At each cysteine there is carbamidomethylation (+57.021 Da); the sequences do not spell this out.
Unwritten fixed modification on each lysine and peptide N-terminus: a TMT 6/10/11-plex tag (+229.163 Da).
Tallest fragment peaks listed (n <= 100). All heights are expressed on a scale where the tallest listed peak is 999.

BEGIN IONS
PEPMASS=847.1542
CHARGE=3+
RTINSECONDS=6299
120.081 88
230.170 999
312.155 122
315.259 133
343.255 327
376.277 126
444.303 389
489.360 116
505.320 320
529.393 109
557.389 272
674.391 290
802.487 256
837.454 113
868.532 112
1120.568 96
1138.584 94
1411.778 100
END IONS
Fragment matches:
- 230.17: cleaved tag
- 444.30: b2
- 343.26: b1
- 505.32: y2
- 557.39: b3
- 315.26: a1
- 376.28: y1
- 312.16: PVD internal
- 868.53: b6
- 529.39: a3
- 1411.78: y8
- 120.08: imm. F
Candidate: ITLPVDFITADKFDEK
ID confidence: strong, 90%
Mods: only the fixed ones | Precursor mass error: -5.7 ppm | Explained intensity: 76% | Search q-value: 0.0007 | Observed mass: 2538.441 Da

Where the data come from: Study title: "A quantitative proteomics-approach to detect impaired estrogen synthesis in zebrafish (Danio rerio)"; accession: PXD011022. The sample under study is from Danio rerio. Experimental condition: material: liver; time: 21 days exposure. Digested with trypsin. MS/MS acquired on Q Exactive.